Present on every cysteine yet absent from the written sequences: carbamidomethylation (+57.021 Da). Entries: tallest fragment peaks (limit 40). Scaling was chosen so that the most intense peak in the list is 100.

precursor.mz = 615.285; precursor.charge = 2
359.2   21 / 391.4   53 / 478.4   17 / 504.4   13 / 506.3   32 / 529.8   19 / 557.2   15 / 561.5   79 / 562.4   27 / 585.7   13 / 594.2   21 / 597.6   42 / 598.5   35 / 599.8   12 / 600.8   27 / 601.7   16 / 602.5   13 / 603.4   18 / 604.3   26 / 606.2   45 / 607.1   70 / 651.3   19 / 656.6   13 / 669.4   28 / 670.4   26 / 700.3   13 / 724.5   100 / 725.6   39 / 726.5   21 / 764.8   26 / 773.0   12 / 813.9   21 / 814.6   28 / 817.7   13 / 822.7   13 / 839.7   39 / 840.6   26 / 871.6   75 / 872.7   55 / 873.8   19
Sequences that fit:
1. N[+0.9840]GWFYGISER, 0.95
PTMs: deamidation on N1 | Formula: C57H76N14O17 | Monoisotopic mass: 1228.5513 Da | Matched intensity: 44% | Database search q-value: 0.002 | Neutral mass: 1228.555 Da
Labelled peaks: y6 at 724.5; y5 at 561.5; y7 at 871.6; y3 at 391.4; precursor-H2O(2+) at 606.2; y6 M+1 at 725.6; b4 at 506.3; b5 at 669.4; y5 M+1 at 562.4; b3 at 359.2; a4 at 478.4; y4 at 504.4

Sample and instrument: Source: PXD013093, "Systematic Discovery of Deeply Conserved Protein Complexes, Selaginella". Source species: Selaginella moellendorffii. Sample conditions: run type: fraction series; material: green tissue; extract: native protein extract, size exclusion chromatography; fraction: SEC fraction 30. Peptides were generated by digestion with trypsin. Acquisition was done on Orbitrap Fusion Lumos. The fragment scans are low resolution (about ±0.5 m/z).